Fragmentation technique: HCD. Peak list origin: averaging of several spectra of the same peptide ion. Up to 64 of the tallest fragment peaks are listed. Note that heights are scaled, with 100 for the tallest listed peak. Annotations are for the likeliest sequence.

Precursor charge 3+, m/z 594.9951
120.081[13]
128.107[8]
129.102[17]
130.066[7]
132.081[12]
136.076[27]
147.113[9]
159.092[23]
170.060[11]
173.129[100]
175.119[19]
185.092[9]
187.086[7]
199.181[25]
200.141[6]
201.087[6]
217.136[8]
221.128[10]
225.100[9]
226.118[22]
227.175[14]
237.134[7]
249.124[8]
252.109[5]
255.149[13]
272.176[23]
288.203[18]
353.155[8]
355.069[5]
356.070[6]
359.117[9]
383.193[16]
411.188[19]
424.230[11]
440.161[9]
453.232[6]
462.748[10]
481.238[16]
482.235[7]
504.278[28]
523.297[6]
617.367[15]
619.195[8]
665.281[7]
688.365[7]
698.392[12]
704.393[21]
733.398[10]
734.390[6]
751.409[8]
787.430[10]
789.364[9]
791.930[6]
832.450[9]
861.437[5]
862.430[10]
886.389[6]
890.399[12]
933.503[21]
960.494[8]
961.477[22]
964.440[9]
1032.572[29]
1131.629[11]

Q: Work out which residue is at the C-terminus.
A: Arginine (R)

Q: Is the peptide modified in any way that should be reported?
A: No, none.

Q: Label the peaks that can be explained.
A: y1 +R = 175.119, y2 +L = 288.203, y4 +SE = 504.278, y5 +I = 617.367, y6 +S = 704.393, y7 +Q = 832.450, y8 +T = 933.503, y9 +V = 1032.572, y10 +V = 1131.629, y14++ = 791.930, b7 = 751.409, b7-H2O = 733.398, b7-NH3 = 734.390, a2 = 173.129, internal TNH = 353.155

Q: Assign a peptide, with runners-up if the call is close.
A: SIVTNHVVTQSISELR (firm)

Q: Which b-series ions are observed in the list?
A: b7.

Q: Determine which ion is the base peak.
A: The ion a2 accounts for m/z 173.129: the first 2 residues (SI), charge 1+, minus CO.

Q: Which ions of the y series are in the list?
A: y1, y2, y4, y5, y6, y7, y8, y9, y10 and y14.

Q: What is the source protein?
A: Transcriptional activator CadC (cadC, P23890), residues 61 to 76.